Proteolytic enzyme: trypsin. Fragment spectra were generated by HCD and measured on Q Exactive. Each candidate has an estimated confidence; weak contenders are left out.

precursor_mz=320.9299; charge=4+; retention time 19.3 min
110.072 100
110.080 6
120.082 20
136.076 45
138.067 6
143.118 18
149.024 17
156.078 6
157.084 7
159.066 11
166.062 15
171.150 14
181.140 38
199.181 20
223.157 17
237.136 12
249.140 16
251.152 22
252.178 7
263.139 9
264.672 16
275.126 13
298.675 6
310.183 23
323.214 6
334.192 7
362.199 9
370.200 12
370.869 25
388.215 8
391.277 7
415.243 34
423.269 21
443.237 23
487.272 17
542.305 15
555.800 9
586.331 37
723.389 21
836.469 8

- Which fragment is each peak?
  {"y_1 +R(+6)": 181.140, "y_2 +E": 310.183, "y_3 +I": 423.269, "y_4 +Y": 586.331, "y_5 +H": 723.389, "y_5++": 362.199, "y_6 +L": 836.469, "y_7++ +H": 487.272, "y_8++ +H": 555.800, "y_8+++": 370.869, "a_2": 143.118, "internal-HL-CO": 223.157, "internal-VH": 237.136, "internal-HL": 251.152, "internal-HH": 275.126, "immonium H": 110.072, "immonium Y": 136.076}

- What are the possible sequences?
  AVHHLHYIER(+6) (prob. 0.99)